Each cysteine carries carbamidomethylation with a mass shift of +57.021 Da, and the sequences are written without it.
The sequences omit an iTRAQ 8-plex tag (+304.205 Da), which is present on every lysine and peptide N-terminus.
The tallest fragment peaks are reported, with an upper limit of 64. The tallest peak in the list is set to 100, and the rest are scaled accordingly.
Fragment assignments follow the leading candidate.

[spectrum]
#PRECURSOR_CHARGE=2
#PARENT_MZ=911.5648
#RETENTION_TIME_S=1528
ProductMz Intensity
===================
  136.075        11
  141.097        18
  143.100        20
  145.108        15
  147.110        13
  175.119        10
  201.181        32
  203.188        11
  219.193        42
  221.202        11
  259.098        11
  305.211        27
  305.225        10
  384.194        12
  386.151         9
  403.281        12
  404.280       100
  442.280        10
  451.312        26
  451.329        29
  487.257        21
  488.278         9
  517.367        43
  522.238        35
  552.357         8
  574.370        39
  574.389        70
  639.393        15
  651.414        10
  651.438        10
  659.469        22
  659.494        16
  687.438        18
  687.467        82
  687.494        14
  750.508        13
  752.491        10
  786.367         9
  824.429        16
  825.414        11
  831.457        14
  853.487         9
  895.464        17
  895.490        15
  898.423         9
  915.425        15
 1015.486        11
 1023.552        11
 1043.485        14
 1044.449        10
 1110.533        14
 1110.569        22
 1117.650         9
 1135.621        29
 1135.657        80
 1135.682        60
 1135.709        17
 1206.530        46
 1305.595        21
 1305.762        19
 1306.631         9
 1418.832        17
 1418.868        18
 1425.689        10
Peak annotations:
* 305.21 = cleaved tag
* 404.28 = b1
* 451.31 = y1
* 517.37 = b2
* 552.36 = y2
* 574.39 = b3
* 639.39 = y3
* 659.47 = a4
* 687.47 = b4
* 752.49 = y4
* 1117.65 = y8-H2O
* 1135.66 = y8
* 1305.76 = y10
* 1418.87 = y11
First choice: VLGIPTANLSTK
How sure: 0.99
Modified residues: only the fixed ones; Calculated monoisotopic mass: 1821.1185 Da; Share of listed intensity explained: 38%; Bond coverage: 8 of 11; Order not fixed by the main ion series: P5-N8

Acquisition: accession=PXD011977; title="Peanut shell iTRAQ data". The material is from Arachis hypogaea. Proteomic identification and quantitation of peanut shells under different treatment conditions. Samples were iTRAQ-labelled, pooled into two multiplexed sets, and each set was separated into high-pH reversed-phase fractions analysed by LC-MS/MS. Cleaved with trypsin. The data come from TripleTOF 5600.